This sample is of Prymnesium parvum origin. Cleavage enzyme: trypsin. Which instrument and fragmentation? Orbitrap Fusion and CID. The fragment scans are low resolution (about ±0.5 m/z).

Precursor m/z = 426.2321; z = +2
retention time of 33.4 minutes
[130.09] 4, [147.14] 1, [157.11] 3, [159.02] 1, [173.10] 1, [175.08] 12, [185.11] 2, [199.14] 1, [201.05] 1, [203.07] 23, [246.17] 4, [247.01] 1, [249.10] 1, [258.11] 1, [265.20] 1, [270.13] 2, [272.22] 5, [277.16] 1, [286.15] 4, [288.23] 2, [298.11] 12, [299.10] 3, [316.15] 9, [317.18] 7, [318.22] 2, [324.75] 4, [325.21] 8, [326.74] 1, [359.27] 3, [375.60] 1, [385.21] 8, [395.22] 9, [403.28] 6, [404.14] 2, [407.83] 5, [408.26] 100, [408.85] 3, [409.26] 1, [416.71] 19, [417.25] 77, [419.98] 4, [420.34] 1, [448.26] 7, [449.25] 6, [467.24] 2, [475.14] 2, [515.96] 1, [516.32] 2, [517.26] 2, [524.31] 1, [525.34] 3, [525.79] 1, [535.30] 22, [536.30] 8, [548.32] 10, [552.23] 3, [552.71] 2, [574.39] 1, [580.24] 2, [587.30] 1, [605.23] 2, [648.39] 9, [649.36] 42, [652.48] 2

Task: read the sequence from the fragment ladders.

The precursor ion (m/z 426.2321, charge 2+) has a neutral mass of 850.450 Da.

Stepping through the y ions from the C-terminus, beginning from water plus a proton (19.018):
y2 272.22: +253.20 = a gap that may be P + R (this step gives no order)
y3 385.21: +112.99 = L/I
y4 548.32: +163.11 = Y
y5 649.36: +101.04 = T
From the last y ion to the whole peptide (MH+): 202.10 = a gap that may be A + M, or D + S, or T + T (this step gives no order)

b ladder (N-terminus first), start = proton (1.007):
b2 203.07: +202.06 = a gap that may be A + M, or D + S, or T + T (this step gives no order)
b4 467.24: +264.17 = a gap that may be T + Y (this step gives no order)
Spacing between the final b ion and MH+ minus water: 366.21 = residues not identified by this step

Reading, N- to C-terminus: <gap 202.06>TYL<gap 253.20> (unresolved stretches are given as masses). Any L could be I.

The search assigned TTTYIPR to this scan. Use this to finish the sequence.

TT accounts for the 202.06 gap (calc. 202.095).
PR accounts for the 253.20 gap (calc. 253.154).
Its calculated mass is 850.455 Da, and the precursor gives 850.450.

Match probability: 0.99
Peak assignments: 272.22 y2, 385.21 y3, 548.32 y4, 649.36 y5, 325.21 y5 2+, 203.07 b2, 467.24 b4, 157.11 y1-H2O, 316.15 y5-H2O 2+, 286.15 b3-H2O, 175.08 y1 or a2, 417.25 precursor-H2O 2+